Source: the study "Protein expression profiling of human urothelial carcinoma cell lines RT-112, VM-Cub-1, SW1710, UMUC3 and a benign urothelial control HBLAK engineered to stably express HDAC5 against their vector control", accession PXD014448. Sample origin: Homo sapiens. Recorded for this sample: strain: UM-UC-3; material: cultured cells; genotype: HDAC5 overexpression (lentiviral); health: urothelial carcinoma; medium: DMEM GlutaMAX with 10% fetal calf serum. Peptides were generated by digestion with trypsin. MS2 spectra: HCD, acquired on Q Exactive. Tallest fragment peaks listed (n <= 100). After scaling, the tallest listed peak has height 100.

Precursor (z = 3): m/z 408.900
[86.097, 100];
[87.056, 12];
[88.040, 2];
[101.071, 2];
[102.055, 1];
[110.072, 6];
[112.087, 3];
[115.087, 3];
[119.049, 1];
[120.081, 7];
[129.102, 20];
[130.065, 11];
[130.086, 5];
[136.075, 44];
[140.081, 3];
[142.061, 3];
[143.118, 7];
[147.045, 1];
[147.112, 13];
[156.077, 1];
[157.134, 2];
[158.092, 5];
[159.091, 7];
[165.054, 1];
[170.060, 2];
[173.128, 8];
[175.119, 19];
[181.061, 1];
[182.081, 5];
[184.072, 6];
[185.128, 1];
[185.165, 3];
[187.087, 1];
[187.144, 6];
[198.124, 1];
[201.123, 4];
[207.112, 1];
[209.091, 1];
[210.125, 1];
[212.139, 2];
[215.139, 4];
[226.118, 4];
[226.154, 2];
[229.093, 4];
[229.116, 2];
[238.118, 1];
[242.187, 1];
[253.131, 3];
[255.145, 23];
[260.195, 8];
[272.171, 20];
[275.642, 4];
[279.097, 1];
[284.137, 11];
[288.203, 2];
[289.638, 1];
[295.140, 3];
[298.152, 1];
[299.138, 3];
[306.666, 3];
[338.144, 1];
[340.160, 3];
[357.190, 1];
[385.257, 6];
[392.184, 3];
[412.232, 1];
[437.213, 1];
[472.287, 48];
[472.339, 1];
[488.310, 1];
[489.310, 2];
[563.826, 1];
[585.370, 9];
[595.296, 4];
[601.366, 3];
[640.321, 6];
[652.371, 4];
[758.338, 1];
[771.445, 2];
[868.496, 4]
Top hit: (cam)-GNKPWISLPR
Certainty: leaning
Observed mass: 1223.678 Da
Fragment matches: 86.097 immonium L/I; 87.056 a1; 112.087 immonium R-NH3; 158.092 y1-NH3; 159.091 immonium W; 173.128 int IS-CO; 175.119 y1; 201.123 int IS; 226.154 int KP; 229.093 b2; 255.145 y2-NH3; 272.171 y2; 284.137 int PW; 340.160 b3-NH3; 357.190 b3; 385.257 y3; 412.232 int KPW; 437.213 b4-NH3; 472.287 y4; 585.370 y5; 640.321 b5; 771.445 y6; 868.496 y7